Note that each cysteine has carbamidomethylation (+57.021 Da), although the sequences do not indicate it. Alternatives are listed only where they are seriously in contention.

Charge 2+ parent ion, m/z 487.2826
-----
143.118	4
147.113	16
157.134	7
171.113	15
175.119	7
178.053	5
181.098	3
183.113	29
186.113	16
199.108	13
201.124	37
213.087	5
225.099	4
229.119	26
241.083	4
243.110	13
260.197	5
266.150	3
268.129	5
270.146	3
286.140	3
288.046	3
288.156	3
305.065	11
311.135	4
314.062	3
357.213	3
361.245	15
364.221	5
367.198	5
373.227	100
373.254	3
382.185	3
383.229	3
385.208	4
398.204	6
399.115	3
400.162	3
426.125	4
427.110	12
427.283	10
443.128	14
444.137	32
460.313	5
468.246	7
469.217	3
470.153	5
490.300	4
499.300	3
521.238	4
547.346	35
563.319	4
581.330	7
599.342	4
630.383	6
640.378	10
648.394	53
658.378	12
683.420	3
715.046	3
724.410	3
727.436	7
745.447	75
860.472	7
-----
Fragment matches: 147.113 = y1 | 260.197 = y2 | 361.245 = y3 | 460.313 = y4 | 547.346 = y5 | 648.394 = y6 | 745.447 = y7 | 373.227 = y7++ | 860.472 = y8 | 229.119 = b2 | 630.383 = y6-H2O | 727.436 = y7-H2O | 364.221 = y7-H2O++ | 201.124 = a2 | 171.113 = int PT-CO | 181.098 = int PT-H2O | 199.108 = int PT | 213.087 = int DP | 268.129 = int PTS-H2O | 270.146 = int TSV-H2O | 286.140 = int PTS | 288.156 = int TSV | 385.208 = int PTSV | 599.342 = int PTSVTL
Best candidate: LDPTSVTLK, almost certain
Modified residues: none | Precursor error: +1.5 ppm | Intensity explained: 62% | Cleavages seen: 8 of 8 | Source protein: Lysosomal alpha-mannosidase (Man2b1, O09159) | Residues: 986-994 | Protein's organism: Mus musculus

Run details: The origin of the sample is Mus musculus. The study tests how amyloid pathology in the 5xFAD Alzheimer's disease mouse model changes the cerebrospinal fluid proteome, using an improved CSF collection method. CSF from 7-month-old 5xFAD mice and wild-type littermates (n = 5 each) was analysed by label-free LC-MS/MS with both data-dependent and data-independent acquisition. Recorded for this sample: material: cerebrospinal fluid. The enzyme used for digestion was trypsin. MS2 spectra: HCD, acquired on Q Exactive HF.